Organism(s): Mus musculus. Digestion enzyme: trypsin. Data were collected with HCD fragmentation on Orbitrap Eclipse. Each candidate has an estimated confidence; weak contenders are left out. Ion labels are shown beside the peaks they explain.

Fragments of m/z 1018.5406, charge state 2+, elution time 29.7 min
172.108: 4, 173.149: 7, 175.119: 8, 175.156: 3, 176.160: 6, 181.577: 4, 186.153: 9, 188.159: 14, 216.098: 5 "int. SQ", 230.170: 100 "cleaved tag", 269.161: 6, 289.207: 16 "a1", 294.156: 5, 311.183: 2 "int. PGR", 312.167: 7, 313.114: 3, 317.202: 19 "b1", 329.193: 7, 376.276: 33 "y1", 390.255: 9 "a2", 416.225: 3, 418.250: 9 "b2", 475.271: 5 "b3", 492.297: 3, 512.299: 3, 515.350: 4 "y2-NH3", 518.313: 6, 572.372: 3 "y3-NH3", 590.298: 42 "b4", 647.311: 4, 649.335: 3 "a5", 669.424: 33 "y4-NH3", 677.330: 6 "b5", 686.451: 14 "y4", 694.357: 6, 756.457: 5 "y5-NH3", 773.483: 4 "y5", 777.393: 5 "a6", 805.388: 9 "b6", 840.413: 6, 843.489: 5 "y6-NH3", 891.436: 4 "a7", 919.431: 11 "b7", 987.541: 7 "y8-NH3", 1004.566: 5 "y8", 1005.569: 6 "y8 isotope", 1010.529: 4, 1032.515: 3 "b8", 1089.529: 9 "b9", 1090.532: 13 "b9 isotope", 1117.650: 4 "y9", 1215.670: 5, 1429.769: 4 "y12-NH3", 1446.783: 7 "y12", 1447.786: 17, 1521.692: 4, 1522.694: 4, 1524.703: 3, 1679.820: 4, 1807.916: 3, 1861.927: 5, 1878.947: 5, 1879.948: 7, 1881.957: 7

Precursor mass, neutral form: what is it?
Subtract 1.00728 from the m/z and multiply the result by 2: 2035.067 Da.

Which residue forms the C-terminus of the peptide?
Lysine, K.

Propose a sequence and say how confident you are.
1. [+229.1629]-STGDSQNLGSSSPGRK[+229.1629] (secure, 99%)

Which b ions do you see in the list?
b1, b2, b3, b4, b5, b6, b7, b8 and b9.

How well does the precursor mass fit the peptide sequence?
Calc. m/z 1018.5423, error -1.6 ppm.